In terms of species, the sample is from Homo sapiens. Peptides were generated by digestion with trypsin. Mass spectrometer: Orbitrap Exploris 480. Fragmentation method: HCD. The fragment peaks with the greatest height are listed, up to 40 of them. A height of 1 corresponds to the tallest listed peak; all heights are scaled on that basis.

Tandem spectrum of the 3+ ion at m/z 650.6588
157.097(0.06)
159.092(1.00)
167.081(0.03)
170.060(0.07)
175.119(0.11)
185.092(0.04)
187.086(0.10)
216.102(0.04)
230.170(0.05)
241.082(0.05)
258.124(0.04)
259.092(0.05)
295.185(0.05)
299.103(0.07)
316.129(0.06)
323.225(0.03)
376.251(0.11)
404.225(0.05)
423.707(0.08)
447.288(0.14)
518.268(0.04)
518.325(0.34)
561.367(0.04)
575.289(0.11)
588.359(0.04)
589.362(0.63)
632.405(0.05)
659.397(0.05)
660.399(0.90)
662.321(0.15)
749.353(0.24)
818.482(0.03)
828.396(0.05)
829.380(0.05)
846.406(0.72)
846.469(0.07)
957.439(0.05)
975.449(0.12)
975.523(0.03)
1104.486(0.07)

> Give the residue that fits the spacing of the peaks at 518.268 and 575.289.
The difference is 57.021, which corresponds to glycine (G), residue mass 57.021.

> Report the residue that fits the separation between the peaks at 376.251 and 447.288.
They sit 71.037 apart, and that matches alanine (A) (residue mass 71.037).

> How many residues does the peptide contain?
Length: 17 residues.

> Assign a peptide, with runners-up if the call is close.
(tmtpro)-AAAAAWEEPSSGNGTAR 0.99

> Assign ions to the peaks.
y1 = 175.12; y4 = 404.23; y5 = 518.27; y6 = 575.29; y7 = 662.32; y8 = 749.35; y9 = 846.41; y9^2+ = 423.71; y10 = 975.45; y11 = 1104.49; b1 = 376.25; b2 = 447.29; b3 = 518.33; b4 = 589.36; b5 = 660.40; b7 = 975.52; y9-18 = 828.40; y9-17 = 829.38; y10-18 = 957.44; a4 = 561.37; a5 = 632.41; internal-PS-28 = 157.10; internal-PS-18 = 167.08; internal-PS = 185.09; internal-EE-18 = 241.08; internal-AW = 258.12; internal-EE = 259.09; internal-WE = 316.13; imm. W = 159.09

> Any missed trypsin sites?
The peptide contains none.

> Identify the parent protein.
Protein RCC2 (RCC2, Q9P258), residues 6 to 22.